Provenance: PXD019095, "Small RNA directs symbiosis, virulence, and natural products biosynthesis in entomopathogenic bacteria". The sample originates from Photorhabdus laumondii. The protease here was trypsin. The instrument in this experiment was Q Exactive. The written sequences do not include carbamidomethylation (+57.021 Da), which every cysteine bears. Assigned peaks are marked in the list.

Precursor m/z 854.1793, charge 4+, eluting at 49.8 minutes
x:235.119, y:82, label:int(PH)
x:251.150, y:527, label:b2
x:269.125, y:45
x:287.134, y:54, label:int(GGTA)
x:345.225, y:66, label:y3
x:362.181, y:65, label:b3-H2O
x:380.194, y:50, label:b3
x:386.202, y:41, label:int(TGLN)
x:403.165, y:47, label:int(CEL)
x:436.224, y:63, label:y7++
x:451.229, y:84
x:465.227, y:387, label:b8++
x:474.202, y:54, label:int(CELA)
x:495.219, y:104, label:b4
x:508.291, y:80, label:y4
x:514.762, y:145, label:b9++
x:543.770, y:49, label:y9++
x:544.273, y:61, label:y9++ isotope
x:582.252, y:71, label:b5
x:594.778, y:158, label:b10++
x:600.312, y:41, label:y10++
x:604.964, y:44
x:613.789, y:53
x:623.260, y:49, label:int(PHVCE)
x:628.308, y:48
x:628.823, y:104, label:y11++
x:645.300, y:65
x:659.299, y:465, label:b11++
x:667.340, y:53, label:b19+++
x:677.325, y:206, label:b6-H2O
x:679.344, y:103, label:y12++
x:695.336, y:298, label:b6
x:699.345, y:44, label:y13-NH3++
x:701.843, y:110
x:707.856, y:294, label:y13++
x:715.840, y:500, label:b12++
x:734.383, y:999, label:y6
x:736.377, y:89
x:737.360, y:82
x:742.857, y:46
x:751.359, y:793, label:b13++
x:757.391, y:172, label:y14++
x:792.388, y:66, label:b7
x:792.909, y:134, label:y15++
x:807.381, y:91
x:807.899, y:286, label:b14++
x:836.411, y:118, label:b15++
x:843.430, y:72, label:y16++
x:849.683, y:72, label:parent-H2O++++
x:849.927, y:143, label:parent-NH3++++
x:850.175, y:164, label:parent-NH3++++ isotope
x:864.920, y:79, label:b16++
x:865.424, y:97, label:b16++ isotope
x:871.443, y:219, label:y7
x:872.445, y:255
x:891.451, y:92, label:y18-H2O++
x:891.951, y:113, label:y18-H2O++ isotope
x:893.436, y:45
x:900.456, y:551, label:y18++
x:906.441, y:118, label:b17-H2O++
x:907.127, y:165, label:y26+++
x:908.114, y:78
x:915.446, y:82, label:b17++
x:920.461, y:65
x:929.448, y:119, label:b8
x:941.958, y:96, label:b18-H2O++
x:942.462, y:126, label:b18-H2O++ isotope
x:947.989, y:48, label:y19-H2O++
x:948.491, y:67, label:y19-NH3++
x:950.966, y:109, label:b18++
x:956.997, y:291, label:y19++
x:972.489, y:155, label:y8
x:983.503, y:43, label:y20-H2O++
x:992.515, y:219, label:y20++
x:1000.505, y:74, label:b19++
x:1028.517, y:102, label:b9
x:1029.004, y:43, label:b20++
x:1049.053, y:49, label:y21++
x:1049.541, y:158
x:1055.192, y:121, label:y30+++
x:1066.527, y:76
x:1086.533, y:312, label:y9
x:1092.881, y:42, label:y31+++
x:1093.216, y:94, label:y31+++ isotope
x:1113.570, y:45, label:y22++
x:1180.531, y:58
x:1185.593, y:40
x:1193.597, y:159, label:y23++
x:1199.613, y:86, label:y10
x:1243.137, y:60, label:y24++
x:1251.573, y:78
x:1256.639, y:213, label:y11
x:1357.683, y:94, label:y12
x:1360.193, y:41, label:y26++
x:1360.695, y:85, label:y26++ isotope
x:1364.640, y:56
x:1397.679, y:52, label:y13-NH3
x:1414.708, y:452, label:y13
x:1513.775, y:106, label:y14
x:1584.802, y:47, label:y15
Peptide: HIEDSIPHVCELALGGTAVGTGLNTHPEYAVR (99%)
Calculated monoisotopic mass: 3412.6834 Da | Precursor mass error: +1.4 ppm | Share of listed intensity explained: 88% | Organism: Photorhabdus laumondii